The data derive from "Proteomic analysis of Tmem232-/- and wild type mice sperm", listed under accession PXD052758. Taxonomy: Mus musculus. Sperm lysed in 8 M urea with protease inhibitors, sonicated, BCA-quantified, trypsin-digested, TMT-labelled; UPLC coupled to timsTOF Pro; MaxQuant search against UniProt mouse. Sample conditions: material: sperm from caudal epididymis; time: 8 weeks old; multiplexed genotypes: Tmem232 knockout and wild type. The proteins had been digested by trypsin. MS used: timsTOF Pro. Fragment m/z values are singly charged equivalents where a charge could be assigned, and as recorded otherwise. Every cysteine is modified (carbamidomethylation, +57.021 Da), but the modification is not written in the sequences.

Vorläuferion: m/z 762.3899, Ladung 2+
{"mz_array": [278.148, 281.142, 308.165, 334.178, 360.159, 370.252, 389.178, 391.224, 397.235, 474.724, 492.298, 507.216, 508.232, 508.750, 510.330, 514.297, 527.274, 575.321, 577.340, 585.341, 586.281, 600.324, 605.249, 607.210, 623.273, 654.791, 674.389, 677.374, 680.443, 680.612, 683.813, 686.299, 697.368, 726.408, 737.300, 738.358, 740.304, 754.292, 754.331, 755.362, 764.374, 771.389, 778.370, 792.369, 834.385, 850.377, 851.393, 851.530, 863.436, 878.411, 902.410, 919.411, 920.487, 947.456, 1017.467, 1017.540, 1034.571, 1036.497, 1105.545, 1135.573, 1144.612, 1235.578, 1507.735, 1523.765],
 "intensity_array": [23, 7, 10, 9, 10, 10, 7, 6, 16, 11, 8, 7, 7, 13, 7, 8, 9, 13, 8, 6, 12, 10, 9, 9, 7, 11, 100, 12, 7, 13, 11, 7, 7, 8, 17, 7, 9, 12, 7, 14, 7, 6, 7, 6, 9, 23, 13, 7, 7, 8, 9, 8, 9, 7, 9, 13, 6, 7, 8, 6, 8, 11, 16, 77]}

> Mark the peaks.
  278.148 y2+
  360.159 b6-H2O++
  508.232 b4+
  577.340 y5+
  605.249 b5-H2O+
  623.273 b5+
  674.389 y6+
  737.300 b6+
  850.377 b7+
  947.456 b8+
  1017.467 b9-NH3+
  1144.612 y10+
  1523.765 precursor+

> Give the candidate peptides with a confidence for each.
TYDKDNIPSVIMK (confidence 99%)